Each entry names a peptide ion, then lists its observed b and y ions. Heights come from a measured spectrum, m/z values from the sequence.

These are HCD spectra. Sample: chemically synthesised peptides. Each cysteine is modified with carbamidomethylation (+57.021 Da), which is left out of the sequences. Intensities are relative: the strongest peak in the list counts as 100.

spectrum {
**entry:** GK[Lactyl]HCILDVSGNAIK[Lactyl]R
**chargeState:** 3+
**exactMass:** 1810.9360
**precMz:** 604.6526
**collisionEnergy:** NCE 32
175.119 ... 78% = y1
258.145 ... 5% = b2
280.182 ... 7% = y4++
337.203 ... 1% = y5++
365.714 ... 2% = y6++
375.235 ... 37% = y2
395.204 ... 5% = b3
409.230 ... 5% = y7++
458.764 ... 1% = y8++
488.319 ... 57% = y3
516.278 ... 8% = y9++
555.234 ... 1% = b4
559.356 ... 46% = y4
570.279 ... 6% = b10++
629.362 ... 2% = y11++
668.318 ... 2% = b5
673.399 ... 35% = y5
730.421 ... 75% = y6
781.403 ... 1% = b6
817.453 ... 100% = y7
896.429 ... 7% = b7
916.521 ... 9% = y8
995.498 ... 1% = b8
1031.548 ... 25% = y9
1139.551 ... 1% = b10
1144.632 ... 1% = y10
}

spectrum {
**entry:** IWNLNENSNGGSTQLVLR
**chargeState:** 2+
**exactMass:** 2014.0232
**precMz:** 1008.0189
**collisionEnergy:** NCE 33
175.119 ... 35% = y1
288.203 ... 25% = y2
300.171 ... 47% = b2
387.271 ... 16% = y3
414.214 ... 54% = b3
500.355 ... 12% = y4
527.298 ... 4% = b4
628.414 ... 8% = y5
729.462 ... 7% = y6
770.383 ... 4% = b6
816.494 ... 11% = y7
873.515 ... 18% = y8
930.537 ... 100% = y9
}

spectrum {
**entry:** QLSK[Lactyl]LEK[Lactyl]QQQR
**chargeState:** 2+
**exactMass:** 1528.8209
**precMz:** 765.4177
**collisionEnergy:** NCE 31
175.119 ... 100% = y1
242.150 ... 40% = b2
303.178 ... 46% = y2
329.182 ... 35% = b3
431.236 ... 42% = y3
501.272 ... 8% = y7++
529.298 ... 10% = b4
559.295 ... 20% = y4
601.330 ... 2% = y8++
614.333 ... 2% = b9++
642.382 ... 1% = b5
701.388 ... 35% = y10++
759.411 ... 35% = y5
771.425 ... 16% = b6
888.453 ... 91% = y6
1001.537 ... 94% = y7
1099.599 ... 1% = b8
1201.654 ... 22% = y8
1227.658 ... 4% = b9
1288.686 ... 16% = y9
1401.770 ... 2% = y10
}

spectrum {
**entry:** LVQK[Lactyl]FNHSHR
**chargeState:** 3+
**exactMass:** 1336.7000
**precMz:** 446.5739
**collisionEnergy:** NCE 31
156.593 ... 1% = y2++
175.119 ... 85% = y1
200.109 ... 2% = y3++
213.160 ... 52% = b2
268.638 ... 10% = y4++
312.178 ... 27% = y2
325.660 ... 14% = y5++
341.218 ... 4% = b3
399.210 ... 98% = y3
499.252 ... 85% = y7++
513.772 ... 1% = b8++
536.269 ... 41% = y4
541.334 ... 1% = b4
563.281 ... 100% = y8++
612.815 ... 85% = y9++
650.312 ... 32% = y5
797.380 ... 71% = y6
802.446 ... 1% = b6
997.496 ... 29% = y7
1125.555 ... 1% = y8
}

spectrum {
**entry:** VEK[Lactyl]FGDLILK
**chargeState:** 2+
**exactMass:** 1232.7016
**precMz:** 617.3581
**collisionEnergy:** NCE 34
147.113 ... 30% = y1
229.118 ... 35% = b2
260.197 ... 35% = y2
373.281 ... 12% = y3
429.234 ... 33% = b3
486.365 ... 20% = y4
503.303 ... 13% = y8++
601.392 ... 5% = y5
633.324 ... 9% = b5
658.413 ... 62% = y6
748.351 ... 3% = b6
805.482 ... 100% = y7
861.435 ... 2% = b7
1005.598 ... 53% = y8
1134.641 ... 14% = y9
}

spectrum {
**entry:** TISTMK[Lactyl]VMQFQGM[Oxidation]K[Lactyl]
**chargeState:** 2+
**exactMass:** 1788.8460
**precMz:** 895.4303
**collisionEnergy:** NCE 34
215.139 ... 16% = b2
302.171 ... 34% = b3
534.259 ... 15% = b5
833.444 ... 64% = b7
964.484 ... 100% = b8
1056.485 ... 10% = y8
1092.543 ... 11% = b9
1256.601 ... 11% = y9
1424.691 ... 73% = b12
}

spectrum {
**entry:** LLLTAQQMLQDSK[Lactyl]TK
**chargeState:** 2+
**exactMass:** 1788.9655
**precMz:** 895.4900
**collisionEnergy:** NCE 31
147.113 ... 10% = y1
227.175 ... 100% = b2
248.160 ... 9% = y2
340.259 ... 12% = b3
441.307 ... 6% = b4
448.277 ... 11% = y3
512.344 ... 9% = b5
535.309 ... 31% = y4
639.822 ... 2% = y10++
640.403 ... 4% = b6
650.336 ... 37% = y5
778.394 ... 35% = y6
838.948 ... 3% = y14++
891.478 ... 35% = y7
899.502 ... 8% = b8
1022.519 ... 38% = y8
1150.577 ... 31% = y9
1255.672 ... 2% = b11
1278.636 ... 25% = y10
1349.673 ... 29% = y11
1450.721 ... 21% = y12
1563.805 ... 10% = y13
}